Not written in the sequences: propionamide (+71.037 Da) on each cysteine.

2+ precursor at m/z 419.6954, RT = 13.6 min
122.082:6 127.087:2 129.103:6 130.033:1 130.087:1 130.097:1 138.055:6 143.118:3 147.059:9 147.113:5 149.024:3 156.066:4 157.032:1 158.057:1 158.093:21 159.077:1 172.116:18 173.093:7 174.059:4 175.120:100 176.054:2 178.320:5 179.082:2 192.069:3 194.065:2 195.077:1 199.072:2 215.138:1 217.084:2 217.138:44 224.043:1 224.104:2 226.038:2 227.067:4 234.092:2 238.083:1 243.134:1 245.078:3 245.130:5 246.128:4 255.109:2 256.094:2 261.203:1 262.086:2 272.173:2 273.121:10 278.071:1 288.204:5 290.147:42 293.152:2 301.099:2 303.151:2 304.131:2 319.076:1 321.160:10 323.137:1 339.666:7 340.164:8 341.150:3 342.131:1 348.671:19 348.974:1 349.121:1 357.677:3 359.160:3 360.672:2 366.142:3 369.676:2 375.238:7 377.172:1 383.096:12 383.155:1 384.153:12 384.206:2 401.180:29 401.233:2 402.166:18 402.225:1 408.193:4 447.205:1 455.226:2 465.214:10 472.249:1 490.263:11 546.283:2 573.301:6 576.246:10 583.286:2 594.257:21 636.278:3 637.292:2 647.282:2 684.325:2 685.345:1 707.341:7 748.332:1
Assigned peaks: {"a2": 217.138, "y5": 594.257, "y4": 465.214, "y5-H2O": 576.246, "y2": 321.160, "y6": 707.341, "y1-H2O": 129.103, "b2": 245.130, "y1": 147.113, "y3": 408.193, "y4-H2O^2": 224.104, "y2-H2O": 303.151, "y2-NH3": 304.131, "y4-H2O": 447.205, "y1-NH3": 130.087}
What it could be:
- MIEGSCK, probability 99%
PTMs: only the fixed ones; Chemical formula: C33H59N9O12S2; Monoisotopic mass: 837.3725 Da; Precursor mass error: +4.5 ppm; Explained intensity: 22%; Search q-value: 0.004; Residues the ladder does not order: none

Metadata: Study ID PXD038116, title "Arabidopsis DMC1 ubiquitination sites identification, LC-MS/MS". enzyme=trypsin. The instrument was Orbitrap Fusion Lumos.